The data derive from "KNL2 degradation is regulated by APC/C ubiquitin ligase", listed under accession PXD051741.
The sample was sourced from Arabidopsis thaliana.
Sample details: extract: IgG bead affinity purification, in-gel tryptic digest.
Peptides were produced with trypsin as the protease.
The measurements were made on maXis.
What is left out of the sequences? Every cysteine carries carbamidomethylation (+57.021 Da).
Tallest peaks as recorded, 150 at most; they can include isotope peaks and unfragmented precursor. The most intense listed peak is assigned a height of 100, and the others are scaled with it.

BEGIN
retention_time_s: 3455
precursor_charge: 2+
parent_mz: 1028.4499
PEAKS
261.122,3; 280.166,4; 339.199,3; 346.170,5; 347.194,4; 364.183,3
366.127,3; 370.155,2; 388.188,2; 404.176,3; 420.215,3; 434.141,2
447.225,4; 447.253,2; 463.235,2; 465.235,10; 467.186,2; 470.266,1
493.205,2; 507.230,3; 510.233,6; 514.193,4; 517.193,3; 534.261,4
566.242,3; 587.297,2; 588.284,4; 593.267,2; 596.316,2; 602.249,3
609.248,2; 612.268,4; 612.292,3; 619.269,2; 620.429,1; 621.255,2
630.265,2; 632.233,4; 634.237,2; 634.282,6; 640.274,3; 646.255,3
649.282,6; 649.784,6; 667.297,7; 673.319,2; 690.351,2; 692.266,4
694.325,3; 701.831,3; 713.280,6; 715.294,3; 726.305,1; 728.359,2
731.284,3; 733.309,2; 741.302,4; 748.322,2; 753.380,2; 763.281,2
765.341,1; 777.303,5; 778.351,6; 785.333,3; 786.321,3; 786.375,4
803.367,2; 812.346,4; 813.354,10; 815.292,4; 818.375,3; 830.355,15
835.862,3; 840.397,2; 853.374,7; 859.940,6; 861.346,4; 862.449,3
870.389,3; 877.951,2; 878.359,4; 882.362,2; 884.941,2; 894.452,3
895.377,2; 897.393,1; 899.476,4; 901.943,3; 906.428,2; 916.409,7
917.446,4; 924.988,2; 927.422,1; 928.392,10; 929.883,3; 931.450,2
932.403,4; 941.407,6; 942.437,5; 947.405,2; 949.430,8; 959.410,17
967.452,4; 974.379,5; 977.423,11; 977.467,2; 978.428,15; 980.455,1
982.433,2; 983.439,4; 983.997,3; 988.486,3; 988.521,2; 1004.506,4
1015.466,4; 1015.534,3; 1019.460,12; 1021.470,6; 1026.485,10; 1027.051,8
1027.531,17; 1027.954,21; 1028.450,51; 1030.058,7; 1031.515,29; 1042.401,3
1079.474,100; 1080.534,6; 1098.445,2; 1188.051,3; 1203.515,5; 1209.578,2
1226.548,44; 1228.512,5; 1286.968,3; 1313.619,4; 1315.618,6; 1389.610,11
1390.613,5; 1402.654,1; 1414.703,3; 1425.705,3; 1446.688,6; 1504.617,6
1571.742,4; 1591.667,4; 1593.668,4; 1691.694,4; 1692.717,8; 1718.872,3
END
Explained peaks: 347.194: y3 +AEK; 593.267: y5 +DM; 853.374: y7 +LM[Oxidation]; 982.433: y8 +E; 1079.474: y9 +P; 1226.548: y10 +F; 1389.610: y11 +Y; 1504.617: y12 +D; 1591.667: y13 +S; 1692.717: y14 +T; 928.392: y15(2+) +Y; 364.183: b3 +VTY; 465.235: b4 +T; 667.297: b6 +SD; 830.355: b7 +Y; 977.423: b8 +F; 1203.515: b10 +PE; 346.170: b3-H2O; 447.225: b4-H2O; 534.261: b5-H2O; 649.282: b6-H2O; 812.346: b7-H2O; 959.410: b8-H2O; 1691.694: b14-H2O; 949.430: a8; 1019.460: p-H2O(2+); 1028.450: p(2+); 366.127: int. SDY; 602.249: int. PELM[Oxidation]D; 1390.613: y11 13C
Proposed peptide: VTYTSDYFPELM[Oxidation]DMAEK (weak); or VTYTSDYFPELMDM[Oxidation]AEK (weak)